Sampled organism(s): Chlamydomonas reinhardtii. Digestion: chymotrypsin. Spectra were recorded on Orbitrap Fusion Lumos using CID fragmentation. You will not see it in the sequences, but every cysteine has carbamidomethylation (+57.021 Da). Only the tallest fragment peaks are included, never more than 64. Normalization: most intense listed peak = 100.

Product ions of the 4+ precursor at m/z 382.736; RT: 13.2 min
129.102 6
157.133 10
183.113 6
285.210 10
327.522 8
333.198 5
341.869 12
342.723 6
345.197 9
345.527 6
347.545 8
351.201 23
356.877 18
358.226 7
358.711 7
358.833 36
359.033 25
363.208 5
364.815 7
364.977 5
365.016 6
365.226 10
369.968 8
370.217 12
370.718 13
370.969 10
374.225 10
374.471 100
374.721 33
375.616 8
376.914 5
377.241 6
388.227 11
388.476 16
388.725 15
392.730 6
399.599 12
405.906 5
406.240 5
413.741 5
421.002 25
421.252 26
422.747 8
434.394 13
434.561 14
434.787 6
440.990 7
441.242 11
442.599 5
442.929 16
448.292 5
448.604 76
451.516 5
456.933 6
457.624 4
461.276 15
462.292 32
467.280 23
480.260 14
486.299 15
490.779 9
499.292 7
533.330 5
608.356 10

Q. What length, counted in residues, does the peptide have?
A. 13 residues in total.

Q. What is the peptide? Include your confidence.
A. AIKKKDEIERVAK
Estimated probability: 99%
Competing matches: nothing close

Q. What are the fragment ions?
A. y6^2 at 358.23 | y7^2 +E at 422.75 | y8^2 +D at 480.26 | y9^3 +K at 363.21 | y10^2 +K at 608.36 | y10^3 at 405.91 | y11^3 +K at 448.60 | y12^3 +I at 486.30 | y12^4 at 364.98 | b5^2 at 285.21 | b6^2 +D at 342.72 | b12^3 at 461.28 | y1-18 at 129.10 | y7-18^2 at 413.74 | a2 at 157.13 | y10^3 M+1 at 406.24